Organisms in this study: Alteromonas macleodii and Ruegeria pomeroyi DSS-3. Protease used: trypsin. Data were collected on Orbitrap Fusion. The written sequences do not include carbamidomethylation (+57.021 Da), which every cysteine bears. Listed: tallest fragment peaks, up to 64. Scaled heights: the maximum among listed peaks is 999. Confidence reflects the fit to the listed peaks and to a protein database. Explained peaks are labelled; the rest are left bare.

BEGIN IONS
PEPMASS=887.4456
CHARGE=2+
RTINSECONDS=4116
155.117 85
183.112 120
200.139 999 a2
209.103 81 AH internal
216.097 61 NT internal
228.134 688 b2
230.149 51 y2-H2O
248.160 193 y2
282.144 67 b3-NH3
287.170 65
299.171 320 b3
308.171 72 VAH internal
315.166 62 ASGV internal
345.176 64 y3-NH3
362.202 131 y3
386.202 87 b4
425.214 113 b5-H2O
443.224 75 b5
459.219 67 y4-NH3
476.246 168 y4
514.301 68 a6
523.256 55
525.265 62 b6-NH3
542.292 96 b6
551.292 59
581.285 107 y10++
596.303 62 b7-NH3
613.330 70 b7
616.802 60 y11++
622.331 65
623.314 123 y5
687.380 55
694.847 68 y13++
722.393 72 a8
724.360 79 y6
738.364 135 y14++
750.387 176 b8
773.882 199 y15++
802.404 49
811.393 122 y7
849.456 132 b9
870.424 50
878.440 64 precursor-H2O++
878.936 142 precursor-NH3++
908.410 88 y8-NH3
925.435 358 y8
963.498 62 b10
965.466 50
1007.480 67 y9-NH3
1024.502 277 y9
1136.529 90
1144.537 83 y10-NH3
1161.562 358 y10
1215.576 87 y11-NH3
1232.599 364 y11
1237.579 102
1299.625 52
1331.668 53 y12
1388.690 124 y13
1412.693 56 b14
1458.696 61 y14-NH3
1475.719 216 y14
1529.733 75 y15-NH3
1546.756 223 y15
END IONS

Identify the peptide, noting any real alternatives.
NIASGVAHVNSTFNNTK
Assignment confidence: 99%
Close rivals: none close

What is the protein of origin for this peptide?
Small ribosomal subunit protein uS11 (rpsK, Q5LW33, Ruegeria pomeroyi), residues 16 to 32.

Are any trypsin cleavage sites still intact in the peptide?
None.

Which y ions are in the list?
y2, y3, y4, y5, y6, y7, y8, y9, y10, y11, y12, y13, y14 and y15.

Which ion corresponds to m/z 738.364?
Peak at m/z 738.364, assigned y14++: the last 14 residues (SGVAHVNSTFNNTK), charge 2+.